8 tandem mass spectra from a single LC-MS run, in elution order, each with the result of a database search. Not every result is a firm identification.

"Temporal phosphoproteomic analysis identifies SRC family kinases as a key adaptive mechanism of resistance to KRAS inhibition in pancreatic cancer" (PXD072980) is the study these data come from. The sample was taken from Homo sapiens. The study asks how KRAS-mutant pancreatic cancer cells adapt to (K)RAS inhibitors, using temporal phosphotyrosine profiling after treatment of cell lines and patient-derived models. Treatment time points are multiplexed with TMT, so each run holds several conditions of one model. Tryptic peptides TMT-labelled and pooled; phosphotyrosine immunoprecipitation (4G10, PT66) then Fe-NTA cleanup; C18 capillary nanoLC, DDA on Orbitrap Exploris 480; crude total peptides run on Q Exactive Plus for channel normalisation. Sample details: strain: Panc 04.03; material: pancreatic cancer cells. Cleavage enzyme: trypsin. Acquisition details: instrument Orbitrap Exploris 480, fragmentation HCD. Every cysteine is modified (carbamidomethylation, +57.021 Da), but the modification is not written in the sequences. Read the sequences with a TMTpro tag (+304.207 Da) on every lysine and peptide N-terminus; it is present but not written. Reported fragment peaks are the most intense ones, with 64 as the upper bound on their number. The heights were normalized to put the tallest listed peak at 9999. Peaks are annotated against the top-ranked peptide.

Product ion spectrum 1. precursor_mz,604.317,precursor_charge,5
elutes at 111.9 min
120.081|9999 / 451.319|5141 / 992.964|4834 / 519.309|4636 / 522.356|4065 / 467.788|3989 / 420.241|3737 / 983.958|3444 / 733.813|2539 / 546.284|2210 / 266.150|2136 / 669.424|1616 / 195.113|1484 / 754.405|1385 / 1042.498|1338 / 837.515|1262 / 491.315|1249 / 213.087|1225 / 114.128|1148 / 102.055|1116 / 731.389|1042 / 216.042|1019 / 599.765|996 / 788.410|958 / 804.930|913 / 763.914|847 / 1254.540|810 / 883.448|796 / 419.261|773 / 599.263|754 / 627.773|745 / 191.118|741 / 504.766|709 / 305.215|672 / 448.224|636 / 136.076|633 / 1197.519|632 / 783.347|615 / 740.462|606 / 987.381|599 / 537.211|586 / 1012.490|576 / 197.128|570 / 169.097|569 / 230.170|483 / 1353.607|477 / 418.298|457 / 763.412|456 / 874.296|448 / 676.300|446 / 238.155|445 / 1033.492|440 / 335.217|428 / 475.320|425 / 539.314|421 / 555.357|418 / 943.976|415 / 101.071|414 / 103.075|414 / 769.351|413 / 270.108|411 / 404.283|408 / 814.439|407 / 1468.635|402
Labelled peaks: 451.32 -> y1, 522.36 -> y2, 669.42 -> y3, 335.22 -> y3(2+), 740.46 -> y4, 837.52 -> y5, 419.26 -> y5(2+), 467.79 -> y6(2+), 420.24 -> b1, 519.31 -> b2, 731.39 -> b4, 788.41 -> b5, 763.41 -> b11(2+), 992.96 -> b14(2+), 1042.50 -> b15(2+), 754.41 -> b11-H2O(2+), 804.93 -> b12-H2O(2+), 983.96 -> b14-H2O(2+), 1033.49 -> b15-H2O(2+), 491.32 -> a2, 169.10 -> internal-PA, 195.11 -> internal-PP, 197.13 -> internal-VP, 213.09 -> internal-PD, 266.15 -> internal-PPA, 270.11 -> internal-PDG, 102.06 -> imm(E), 120.08 -> imm(F), 136.08 -> imm(Y), 216.04 -> imm(Y(ph)), 305.22 -> whole tag
Best match: DVPDGPLLREETY[Phospho]DVPPAFAK
Probability correct: 65%
Close rivals: DVPDGPLLREET[Phospho]YDVPPAFAK (30%)
The site of the modification is ambiguous.
Measured neutral mass: 3016.549 Da

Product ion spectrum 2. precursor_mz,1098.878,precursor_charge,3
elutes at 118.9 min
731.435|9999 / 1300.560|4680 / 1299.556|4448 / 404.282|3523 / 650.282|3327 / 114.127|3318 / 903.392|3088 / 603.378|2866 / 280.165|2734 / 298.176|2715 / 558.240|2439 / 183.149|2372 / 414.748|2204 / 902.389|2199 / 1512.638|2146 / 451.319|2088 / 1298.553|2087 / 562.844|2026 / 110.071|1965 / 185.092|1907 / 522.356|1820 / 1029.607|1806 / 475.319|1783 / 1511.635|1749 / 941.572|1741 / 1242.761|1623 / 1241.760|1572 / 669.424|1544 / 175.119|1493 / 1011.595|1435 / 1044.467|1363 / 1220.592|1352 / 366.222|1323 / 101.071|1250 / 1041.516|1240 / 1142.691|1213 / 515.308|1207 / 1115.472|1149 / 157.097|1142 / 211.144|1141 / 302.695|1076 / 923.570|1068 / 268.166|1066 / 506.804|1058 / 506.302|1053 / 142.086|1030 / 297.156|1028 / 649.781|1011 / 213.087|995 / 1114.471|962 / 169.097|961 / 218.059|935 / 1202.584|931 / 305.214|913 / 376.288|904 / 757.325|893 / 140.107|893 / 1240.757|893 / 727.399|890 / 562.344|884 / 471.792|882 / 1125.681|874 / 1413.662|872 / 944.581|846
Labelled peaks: 175.12 -> y1, 902.39 -> y6, 1114.47 -> y8, 1298.55 -> y10, 649.78 -> y10(2+), 404.28 -> b1, 475.32 -> b2, 603.38 -> b3, 731.44 -> b4, 941.57 -> b6, 1240.76 -> b9, 923.57 -> b6-H2O, 376.29 -> a1, 280.17 -> internal-PLS-H2O, 298.18 -> internal-PLS, 101.07 -> imm(Q), 110.07 -> imm(H), 305.21 -> whole tag, 1115.47 -> y8 isotope
Best match: VAQQPLSLVGCEVVPDPSPDHLY[Phospho]SFR
Probability correct: 90%
Formula: C138[13C]7H226N35[15N]2O46PS
Calculated monoisotopic mass: 3293.6117 Da
Measured neutral mass: 3293.612 Da
Order not shown by the fragments: P5-L6, S7-V9, G10-D16, P17-S18, P19-D20, H21-F25

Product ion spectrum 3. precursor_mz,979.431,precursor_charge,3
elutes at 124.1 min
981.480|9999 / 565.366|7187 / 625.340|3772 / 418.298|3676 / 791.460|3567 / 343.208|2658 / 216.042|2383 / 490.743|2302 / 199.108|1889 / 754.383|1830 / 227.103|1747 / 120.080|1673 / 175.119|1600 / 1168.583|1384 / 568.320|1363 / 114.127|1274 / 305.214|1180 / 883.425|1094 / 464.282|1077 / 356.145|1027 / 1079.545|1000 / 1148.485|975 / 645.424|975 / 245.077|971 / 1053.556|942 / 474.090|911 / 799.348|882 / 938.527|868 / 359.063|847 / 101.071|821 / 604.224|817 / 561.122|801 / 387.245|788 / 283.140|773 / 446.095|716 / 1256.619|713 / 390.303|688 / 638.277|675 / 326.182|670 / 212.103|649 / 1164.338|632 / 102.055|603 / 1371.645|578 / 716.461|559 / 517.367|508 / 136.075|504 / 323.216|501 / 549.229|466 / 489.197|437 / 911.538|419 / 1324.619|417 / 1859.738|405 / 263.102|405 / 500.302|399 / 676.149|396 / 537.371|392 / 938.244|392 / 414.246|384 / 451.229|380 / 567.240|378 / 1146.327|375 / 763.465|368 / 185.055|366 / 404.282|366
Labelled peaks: 175.12 -> y1, 343.21 -> y3, 414.25 -> y4, 568.32 -> y6, 625.34 -> y7, 754.38 -> y8, 883.43 -> y9, 490.74 -> y10(2+), 1079.55 -> y11, 418.30 -> b1, 565.37 -> b2, 791.46 -> b4, 938.53 -> b5, 1053.56 -> b6, 1168.58 -> b7, 326.18 -> y3-NH3, 390.30 -> a1, 537.37 -> a2, 763.47 -> a4, 199.11 -> internal-PE-CO, 212.10 -> internal-GPG, 227.10 -> internal-PE, 245.08 -> internal-DE, 263.10 -> internal-FD, 283.14 -> internal-GPGA, 356.15 -> internal-PEE, 359.06 -> internal-DY[Phospho], 446.10 -> internal-SDY[Phospho], 474.09 -> internal-DY[Phospho]D, 489.20 -> internal-PEFD, 561.12 -> internal-DSDY[Phospho], 567.24 -> internal-PEEGPG, 604.22 -> internal-PEFDD, 102.06 -> imm(E), 120.08 -> imm(F), 136.08 -> imm(Y), 216.04 -> imm(Y(ph)), 305.21 -> whole tag
Best match: LFPEFDDSDY[Phospho]DEVPEEGPGAPAR
Probability correct: 95%
Formula: C121[13C]7H184N27[15N]2O48P
Calculated monoisotopic mass: 2935.2762 Da
Measured neutral mass: 2935.271 Da
Order not shown by the fragments: P3-E4, S8-E12, P18-G19, P21-A22

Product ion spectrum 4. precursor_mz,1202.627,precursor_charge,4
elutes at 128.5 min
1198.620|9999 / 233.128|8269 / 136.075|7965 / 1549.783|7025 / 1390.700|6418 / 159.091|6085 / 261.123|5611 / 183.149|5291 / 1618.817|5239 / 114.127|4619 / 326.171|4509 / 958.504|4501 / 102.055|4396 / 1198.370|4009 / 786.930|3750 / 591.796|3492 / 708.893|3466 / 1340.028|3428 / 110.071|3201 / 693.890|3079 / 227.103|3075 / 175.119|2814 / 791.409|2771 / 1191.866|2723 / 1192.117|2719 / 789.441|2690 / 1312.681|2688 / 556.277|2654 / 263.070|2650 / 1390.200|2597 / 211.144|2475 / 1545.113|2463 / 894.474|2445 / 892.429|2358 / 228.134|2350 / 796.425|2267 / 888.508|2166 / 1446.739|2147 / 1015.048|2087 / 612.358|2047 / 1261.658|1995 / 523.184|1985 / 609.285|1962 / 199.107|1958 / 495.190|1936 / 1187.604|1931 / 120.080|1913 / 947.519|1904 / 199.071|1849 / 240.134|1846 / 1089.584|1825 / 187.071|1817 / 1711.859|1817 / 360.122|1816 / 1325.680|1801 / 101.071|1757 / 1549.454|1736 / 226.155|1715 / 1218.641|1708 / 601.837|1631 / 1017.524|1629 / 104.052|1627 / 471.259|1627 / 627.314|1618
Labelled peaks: 175.12 -> y1, 708.89 -> y13(2+), 1017.52 -> y19(2+), 1325.68 -> y25(2+), 1390.20 -> y26(2+), 1446.74 -> y27(2+), 791.41 -> b4, 612.36 -> b5(2+), 693.89 -> b6(2+), 786.93 -> b7(2+), 894.47 -> b9(2+), 958.50 -> b10(2+), 1015.05 -> b11(2+), 1187.60 -> b14(2+), 1545.11 -> b36(3+), 1198.37 -> precursor-NH3(4+), 228.13 -> internal-VGA, 101.07 -> imm(Q), 102.06 -> imm(E), 136.08 -> imm(Y), 159.09 -> imm(W), 1198.62 -> precursor-NH3(4+) isotope, 1390.70 -> y26(2+) isotope
Best match: EELDKYWSQQIEESTTVVTTQSAEVGAAETTLTELRR
Probability correct: 90%
Formula: C195[13C]14H338N50[15N]4O74
Calculated monoisotopic mass: 4806.4696 Da
Measured neutral mass: 4806.479 Da
Order not shown by the fragments: E1-D4, S8-Q9, E13-S14, T15-V18, T19-E24, V25-R36

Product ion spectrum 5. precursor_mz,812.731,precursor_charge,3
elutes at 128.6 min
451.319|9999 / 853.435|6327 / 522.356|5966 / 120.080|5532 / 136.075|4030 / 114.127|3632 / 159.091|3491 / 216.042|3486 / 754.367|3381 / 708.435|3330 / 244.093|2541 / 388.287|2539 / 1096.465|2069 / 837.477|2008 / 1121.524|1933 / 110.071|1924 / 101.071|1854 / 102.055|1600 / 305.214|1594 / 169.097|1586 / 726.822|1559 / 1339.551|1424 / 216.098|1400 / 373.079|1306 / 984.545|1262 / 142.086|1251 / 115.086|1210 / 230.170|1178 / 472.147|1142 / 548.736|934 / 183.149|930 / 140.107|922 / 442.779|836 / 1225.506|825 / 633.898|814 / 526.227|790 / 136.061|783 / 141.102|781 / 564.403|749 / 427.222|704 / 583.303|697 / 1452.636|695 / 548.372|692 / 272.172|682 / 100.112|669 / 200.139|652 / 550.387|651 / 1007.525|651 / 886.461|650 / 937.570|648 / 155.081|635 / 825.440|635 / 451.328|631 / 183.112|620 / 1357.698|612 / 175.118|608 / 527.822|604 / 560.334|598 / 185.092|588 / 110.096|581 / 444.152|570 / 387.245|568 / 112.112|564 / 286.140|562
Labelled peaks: 451.32 -> y1, 522.36 -> y2, 708.44 -> y3, 837.48 -> y4, 984.55 -> y5, 583.30 -> b2, 754.37 -> b4, 853.44 -> b5, 1096.47 -> b6, 1225.51 -> b7, 1339.55 -> b8, 1452.64 -> b9, 825.44 -> a5, 216.10 -> internal-EN-CO, 244.09 -> internal-EN, 373.08 -> internal-Y[Phospho]E, 472.15 -> internal-VY[Phospho]E, 102.06 -> imm(E), 120.08 -> imm(F), 136.08 -> imm(Y), 159.09 -> imm(W), 216.04 -> imm(Y(ph)), 305.21 -> whole tag
Best match: YDGNVY[Phospho]ENLFEWAK
Probability correct: 99%
Formula: C98[13C]14H161N20[15N]4O34P
Calculated monoisotopic mass: 2435.1696 Da
Measured neutral mass: 2435.171 Da
Order not shown by the fragments: Y1-D2, G3-N4

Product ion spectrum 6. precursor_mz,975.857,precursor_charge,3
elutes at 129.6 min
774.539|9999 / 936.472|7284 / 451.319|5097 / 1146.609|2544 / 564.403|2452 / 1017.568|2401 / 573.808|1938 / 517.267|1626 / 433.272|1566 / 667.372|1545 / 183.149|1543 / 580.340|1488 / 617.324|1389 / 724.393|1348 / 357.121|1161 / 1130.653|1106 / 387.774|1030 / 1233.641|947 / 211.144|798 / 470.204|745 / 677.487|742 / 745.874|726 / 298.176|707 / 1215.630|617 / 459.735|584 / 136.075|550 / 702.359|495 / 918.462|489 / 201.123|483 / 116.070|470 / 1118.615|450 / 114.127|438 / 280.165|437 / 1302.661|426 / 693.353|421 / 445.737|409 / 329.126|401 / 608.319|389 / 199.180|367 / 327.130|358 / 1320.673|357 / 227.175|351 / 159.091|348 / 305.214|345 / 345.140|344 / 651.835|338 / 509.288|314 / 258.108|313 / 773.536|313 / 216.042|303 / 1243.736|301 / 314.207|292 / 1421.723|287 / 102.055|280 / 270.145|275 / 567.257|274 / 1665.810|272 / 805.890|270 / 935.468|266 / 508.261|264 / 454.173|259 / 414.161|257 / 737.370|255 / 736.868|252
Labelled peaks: 451.32 -> y1, 564.40 -> y2, 677.49 -> y3, 774.54 -> y4, 387.77 -> y4(2+), 1017.57 -> y5, 509.29 -> y5(2+), 1130.65 -> y6, 1243.74 -> y7, 433.27 -> b1, 580.34 -> b2, 667.37 -> b3, 724.39 -> b4, 936.47 -> b6, 1146.61 -> b8, 1233.64 -> b9, 1320.67 -> b10, 1421.72 -> b11, 918.46 -> b6-H2O, 1215.63 -> b9-H2O, 1302.66 -> b10-H2O, 1118.62 -> a8, 183.15 -> internal-PL-CO, 199.18 -> internal-LL-CO, 201.12 -> internal-LS, 211.14 -> internal-PL, 227.18 -> internal-LL, 280.17 -> internal-PLS-H2O, 298.18 -> internal-PLS, 314.21 -> internal-SLL, 329.13 -> internal-LY[Phospho]-CO, 357.12 -> internal-LY[Phospho], 454.17 -> internal-LY[Phospho]P, 470.20 -> internal-LLY[Phospho], 567.26 -> internal-LLY[Phospho]P, 136.08 -> imm(Y), 216.04 -> imm(Y(ph)), 305.21 -> whole tag
Best match: QFSGPDPLSSTSSSLLY[Phospho]PLIK
Probability correct: 99%
Formula: C118[13C]14H212N25[15N]4O42P
Calculated monoisotopic mass: 2924.5433 Da
Measured neutral mass: 2924.549 Da
Order not shown by the fragments: P5-D6, P7-L8

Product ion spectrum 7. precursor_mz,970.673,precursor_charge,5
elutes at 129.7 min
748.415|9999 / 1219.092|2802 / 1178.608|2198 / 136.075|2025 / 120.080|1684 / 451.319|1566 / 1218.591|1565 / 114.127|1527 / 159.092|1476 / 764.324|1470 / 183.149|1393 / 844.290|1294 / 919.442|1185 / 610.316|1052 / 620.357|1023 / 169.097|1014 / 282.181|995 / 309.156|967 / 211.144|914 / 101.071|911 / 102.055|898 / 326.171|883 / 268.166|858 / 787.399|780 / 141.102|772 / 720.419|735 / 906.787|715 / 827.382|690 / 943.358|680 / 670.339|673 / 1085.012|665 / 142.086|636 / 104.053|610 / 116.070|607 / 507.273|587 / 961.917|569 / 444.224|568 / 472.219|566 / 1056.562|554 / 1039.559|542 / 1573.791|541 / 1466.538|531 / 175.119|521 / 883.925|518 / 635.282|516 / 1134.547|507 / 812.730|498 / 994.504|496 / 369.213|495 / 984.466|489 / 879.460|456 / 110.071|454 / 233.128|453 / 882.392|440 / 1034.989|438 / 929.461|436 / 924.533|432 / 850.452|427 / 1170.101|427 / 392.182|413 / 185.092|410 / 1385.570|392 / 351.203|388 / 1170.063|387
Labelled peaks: 451.32 -> y1, 924.53 -> y5, 1039.56 -> y6, 827.38 -> y10(2+), 883.93 -> y11(2+), 919.44 -> y12(2+), 1085.01 -> y15(2+), 1134.55 -> y16(2+), 1170.06 -> y17(2+), 1218.59 -> y18(2+), 812.73 -> y18(3+), 507.27 -> b2, 620.36 -> b3, 748.42 -> b4, 1056.56 -> b7, 720.42 -> a4, 141.10 -> internal-AP-CO, 169.10 -> internal-AP, 183.15 -> internal-PL-CO, 211.14 -> internal-PL, 268.17 -> internal-PAV, 282.18 -> internal-PLA, 309.16 -> internal-PPN, 326.17 -> internal-DPL, 369.21 -> internal-PAVT, 392.18 -> internal-YEV, 472.22 -> internal-PPNY, 635.28 -> internal-PPNYY, 764.32 -> internal-PPNYYE, 101.07 -> imm(Q), 102.06 -> imm(E), 104.05 -> imm(M), 110.07 -> imm(H), 120.08 -> imm(F), 136.08 -> imm(Y), 1219.09 -> y18(2+) isotope
Best match: SDLQPPNYYEVMEFDPLAPAVTTEAIY[Phospho]EEIDAHQHK
Probability correct: 55%
Close rivals: SDLQPPNYY[Phospho]EVMEFDPLAPAVTTEAIYEEIDAHQHK (25%); SDLQPPNYYEVMEFDPLAPAVT[Phospho]TEAIYEEIDAHQHK (5%)
The site of the modification is ambiguous.
Measured neutral mass: 4848.329 Da

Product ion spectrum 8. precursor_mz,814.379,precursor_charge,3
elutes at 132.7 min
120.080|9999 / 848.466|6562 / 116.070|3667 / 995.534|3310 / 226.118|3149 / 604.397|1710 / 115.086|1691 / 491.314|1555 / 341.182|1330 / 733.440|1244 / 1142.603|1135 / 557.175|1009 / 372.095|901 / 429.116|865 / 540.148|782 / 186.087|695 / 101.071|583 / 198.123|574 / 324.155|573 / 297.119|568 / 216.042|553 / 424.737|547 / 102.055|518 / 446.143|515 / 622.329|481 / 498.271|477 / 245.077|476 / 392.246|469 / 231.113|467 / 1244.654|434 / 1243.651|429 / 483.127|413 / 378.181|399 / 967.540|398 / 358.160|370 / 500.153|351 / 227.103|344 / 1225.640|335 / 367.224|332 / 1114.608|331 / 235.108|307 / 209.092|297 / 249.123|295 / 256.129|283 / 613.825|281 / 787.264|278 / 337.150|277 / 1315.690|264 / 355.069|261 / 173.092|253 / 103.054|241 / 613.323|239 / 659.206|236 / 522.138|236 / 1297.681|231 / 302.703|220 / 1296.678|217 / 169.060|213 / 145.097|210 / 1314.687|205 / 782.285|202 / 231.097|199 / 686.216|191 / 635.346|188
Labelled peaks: 116.07 -> y1, 341.18 -> y3, 392.25 -> b1, 491.31 -> b2, 604.40 -> b3, 733.44 -> b4, 848.47 -> b5, 995.53 -> b6, 1142.60 -> b7, 1243.65 -> b8, 1314.69 -> b9, 226.12 -> y2-H2O, 227.10 -> y2-NH3, 324.16 -> y3-NH3, 1225.64 -> b8-H2O, 1296.68 -> b9-H2O, 967.54 -> a6, 1114.61 -> a7, 145.10 -> internal-TA-CO, 173.09 -> internal-TA, 186.09 -> internal-GQ, 231.10 -> internal-TE, 231.11 -> internal-FT-H2O, 245.08 -> internal-ED, 249.12 -> internal-FT, 358.16 -> internal-LED, 372.10 -> internal-QY[Phospho], 429.12 -> internal-GQY[Phospho], 500.15 -> internal-QY[Phospho]Q, 557.18 -> internal-GQY[Phospho]Q, 101.07 -> imm(Q), 102.06 -> imm(E), 120.08 -> imm(F), 216.04 -> imm(Y(ph)), 1244.65 -> b8 isotope, 1297.68 -> b9-H2O isotope, 1315.69 -> b9 isotope
Best match: SVLEDFFTATEGQY[Phospho]QPQP
Probability correct: 85%
Close rivals: SVLEDFFTAT[Phospho]EGQYQPQP (15%)
The site of the modification is ambiguous.
Formula: C101[13C]7H159N22[15N]2O38P
Calculated monoisotopic mass: 2440.1160 Da
Measured neutral mass: 2440.115 Da
Order not shown by the fragments: T10-Q15, P16-Q17